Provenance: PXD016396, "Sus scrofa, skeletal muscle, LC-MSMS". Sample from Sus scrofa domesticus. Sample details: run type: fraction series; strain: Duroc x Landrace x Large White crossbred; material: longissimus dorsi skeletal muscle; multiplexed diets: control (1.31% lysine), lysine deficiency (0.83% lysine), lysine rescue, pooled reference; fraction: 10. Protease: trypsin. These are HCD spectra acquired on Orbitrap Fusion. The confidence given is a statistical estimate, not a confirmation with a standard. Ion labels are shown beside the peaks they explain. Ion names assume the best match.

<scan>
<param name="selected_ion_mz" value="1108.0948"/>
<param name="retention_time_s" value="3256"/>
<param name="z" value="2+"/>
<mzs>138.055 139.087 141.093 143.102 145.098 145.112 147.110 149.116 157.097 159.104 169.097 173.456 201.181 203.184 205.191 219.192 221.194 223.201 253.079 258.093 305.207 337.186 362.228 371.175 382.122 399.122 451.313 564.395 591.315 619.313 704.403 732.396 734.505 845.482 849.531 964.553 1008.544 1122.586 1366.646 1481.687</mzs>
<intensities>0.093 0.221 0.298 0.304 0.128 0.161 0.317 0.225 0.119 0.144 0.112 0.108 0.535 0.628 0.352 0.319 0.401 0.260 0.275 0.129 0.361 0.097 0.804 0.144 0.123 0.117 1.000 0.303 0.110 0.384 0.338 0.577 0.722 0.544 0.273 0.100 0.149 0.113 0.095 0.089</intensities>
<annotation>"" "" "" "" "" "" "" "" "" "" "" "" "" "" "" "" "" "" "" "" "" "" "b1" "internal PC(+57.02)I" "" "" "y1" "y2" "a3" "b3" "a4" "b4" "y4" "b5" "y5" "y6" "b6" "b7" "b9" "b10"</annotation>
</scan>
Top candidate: (+304.21)-GPC(+57.02)IIYNEDN(+0.98)GIIK(+304.21)
How sure: 99%
Modifications: an iTRAQ 8-plex tag on the N-terminus, carbamidomethylation on C3, deamidation on N10 and an iTRAQ 8-plex tag on K14; Molecular formula: C84[13C]14H159N23[15N]2O30S; Calculated mass: 2214.1816 Da; Error: -2.9 ppm; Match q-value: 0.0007; Protein's organism: Sus scrofa; Measured neutral mass: 2214.175 Da